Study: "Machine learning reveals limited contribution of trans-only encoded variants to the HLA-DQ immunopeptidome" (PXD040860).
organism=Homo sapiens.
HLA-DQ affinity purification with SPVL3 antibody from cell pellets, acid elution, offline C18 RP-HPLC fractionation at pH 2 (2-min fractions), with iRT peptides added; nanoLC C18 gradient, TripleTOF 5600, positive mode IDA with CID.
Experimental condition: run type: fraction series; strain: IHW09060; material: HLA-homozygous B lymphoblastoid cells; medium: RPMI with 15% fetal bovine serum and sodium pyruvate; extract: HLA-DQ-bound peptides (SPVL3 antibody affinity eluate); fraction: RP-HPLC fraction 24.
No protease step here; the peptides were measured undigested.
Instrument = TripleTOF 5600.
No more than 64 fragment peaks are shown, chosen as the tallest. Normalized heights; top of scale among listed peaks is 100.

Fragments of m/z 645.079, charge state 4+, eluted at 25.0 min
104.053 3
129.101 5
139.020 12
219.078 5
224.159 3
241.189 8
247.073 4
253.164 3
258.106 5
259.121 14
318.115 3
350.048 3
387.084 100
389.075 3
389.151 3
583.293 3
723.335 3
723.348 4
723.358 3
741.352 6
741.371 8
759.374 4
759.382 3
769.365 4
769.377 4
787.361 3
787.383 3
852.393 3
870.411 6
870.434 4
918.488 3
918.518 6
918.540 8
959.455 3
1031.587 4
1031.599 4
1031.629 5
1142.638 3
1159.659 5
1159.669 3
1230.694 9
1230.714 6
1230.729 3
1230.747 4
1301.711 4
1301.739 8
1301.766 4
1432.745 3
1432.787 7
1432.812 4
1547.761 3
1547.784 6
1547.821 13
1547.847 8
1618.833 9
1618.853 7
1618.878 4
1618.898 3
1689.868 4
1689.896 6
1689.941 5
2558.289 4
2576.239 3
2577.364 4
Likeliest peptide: EDLRSWTAADMAAQITKRKWEA
Estimated confidence: probable, 90%
Could also be: none in contention
Molecular formula: C112H177N33O35S
Monoisotopic mass: 2576.2806 Da
Explained intensity: 24%
Cleavages seen: 10 of 21
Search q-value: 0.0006
Measured neutral mass: 2576.287 Da
Order not fixed by the main ion series: E1-W6, T16-A22
What each peak is:
* 918.518 = y7
* 1031.599 = y8
* 1159.659 = y9
* 1230.694 = y10
* 1301.739 = y11
* 1432.787 = y12
* 1547.784 = y13
* 1618.833 = y14
* 1689.868 = y15
* 787.383 = b6
* 959.455 = b8
* 1142.638 = y9-NH3
* 583.293 = b5-H2O
* 769.365 = b6-H2O
* 870.411 = b7-H2O
* 759.374 = a6
* 258.106 = internal AAD
* 318.115 = internal ADM
* 389.151 = internal AADM
* 104.053 = immonium M